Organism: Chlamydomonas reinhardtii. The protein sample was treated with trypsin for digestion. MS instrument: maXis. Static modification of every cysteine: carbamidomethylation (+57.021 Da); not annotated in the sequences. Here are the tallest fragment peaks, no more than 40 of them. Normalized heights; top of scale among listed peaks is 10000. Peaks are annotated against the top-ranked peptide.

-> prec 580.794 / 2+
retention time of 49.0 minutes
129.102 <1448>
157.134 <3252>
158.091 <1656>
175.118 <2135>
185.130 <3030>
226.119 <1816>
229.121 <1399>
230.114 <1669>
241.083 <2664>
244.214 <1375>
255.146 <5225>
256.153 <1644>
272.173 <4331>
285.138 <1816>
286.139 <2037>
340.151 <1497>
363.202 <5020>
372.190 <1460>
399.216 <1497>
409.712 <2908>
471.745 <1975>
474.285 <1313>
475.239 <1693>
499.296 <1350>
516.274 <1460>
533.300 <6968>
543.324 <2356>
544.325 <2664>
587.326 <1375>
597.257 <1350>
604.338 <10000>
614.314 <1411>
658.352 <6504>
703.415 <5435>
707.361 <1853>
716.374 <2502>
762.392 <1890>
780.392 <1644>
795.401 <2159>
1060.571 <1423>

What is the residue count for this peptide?
It has 10 residues.

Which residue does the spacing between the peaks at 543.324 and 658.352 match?
The peaks are 115.028 apart, matching aspartate (D) with residue mass 115.027.

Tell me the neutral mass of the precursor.
By the relation M = (m/z − 1.00728) × 2, M is 1159.573 Da.

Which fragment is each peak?
175.118 y1; 272.173 y2; 543.324 y5; 658.352 y6; 795.401 y7; 471.745 y8^2; 158.091 y1-NH3; 255.146 y2-NH3

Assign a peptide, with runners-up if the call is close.
FAFHDTGLPR (very strong)

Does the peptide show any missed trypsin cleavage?
No site was missed.

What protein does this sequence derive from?
Putative rRNA methyltransferase (CHLRE_12g529500v5, A0A2K3D4Q6), residues 740 to 749.

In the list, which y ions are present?
y1, y2, y5, y6, y7 and y8.